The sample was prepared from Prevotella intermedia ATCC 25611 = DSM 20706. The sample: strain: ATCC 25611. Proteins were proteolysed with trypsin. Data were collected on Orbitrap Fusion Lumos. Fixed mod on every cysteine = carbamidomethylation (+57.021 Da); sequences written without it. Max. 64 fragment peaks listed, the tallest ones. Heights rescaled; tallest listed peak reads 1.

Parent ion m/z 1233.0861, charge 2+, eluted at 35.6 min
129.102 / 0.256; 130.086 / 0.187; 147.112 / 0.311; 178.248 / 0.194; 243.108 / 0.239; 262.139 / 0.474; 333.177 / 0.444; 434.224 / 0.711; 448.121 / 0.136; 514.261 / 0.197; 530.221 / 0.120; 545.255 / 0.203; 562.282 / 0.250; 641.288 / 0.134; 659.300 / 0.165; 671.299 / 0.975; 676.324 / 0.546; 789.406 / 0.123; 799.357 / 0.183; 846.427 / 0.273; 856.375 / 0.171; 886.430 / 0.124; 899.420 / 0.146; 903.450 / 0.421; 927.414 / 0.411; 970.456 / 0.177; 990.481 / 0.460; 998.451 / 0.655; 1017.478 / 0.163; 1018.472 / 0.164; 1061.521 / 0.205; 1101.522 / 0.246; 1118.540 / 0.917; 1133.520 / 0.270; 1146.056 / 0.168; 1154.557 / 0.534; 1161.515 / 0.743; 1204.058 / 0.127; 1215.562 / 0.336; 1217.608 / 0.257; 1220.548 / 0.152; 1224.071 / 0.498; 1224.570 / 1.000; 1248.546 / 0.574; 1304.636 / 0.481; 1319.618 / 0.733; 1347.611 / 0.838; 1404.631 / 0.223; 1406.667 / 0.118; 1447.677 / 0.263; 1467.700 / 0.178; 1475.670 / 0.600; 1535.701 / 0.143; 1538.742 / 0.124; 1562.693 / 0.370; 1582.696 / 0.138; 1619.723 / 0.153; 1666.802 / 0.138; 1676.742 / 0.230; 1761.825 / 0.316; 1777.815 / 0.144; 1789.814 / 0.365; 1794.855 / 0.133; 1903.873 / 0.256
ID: [Acetyl]-DIREDQGAAYSVGASGGLNQTADK, 0.85; else something else, 0.15
Molecular formula: C101H161N31O41
Bond coverage: 20 of 23
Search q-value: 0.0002
Measured neutral mass: 2464.158 Da
Ions assigned:
mz,ion
147.112,y1
262.139,y2
333.177,y3
434.224,y4
562.282,y5
676.324,y6
789.406,y7
846.427,y8
903.450,y9
990.481,y10
1061.521,y11
1118.540,y12
1217.608,y13
1304.636,y14
1467.700,y15
1538.742,y16
1666.802,y18
1794.855,y19
1154.557,y23²⁺
671.299,b5
799.357,b6
856.375,b7
927.414,b8
998.451,b9
1161.515,b10
1248.546,b11
1347.611,b12
1404.631,b13
1475.670,b14
1562.693,b15
1619.723,b16
1676.742,b17
1789.814,b18
1903.873,b19
129.102,y1-H2O
130.086,y1-NH3
545.255,y5-NH3
659.300,y6-NH3
886.430,y9-NH3
1101.522,y12-NH3
1777.815,y19-NH3
1146.056,y23-NH3²⁺
899.420,a8
970.456,a9
1133.520,a10
1220.548,a11
1319.618,a12
1447.677,a14
1761.825,a18
1224.071,precursor-H2O²⁺
1224.570,precursor-NH3²⁺
243.108,int NQ
514.261,int IRED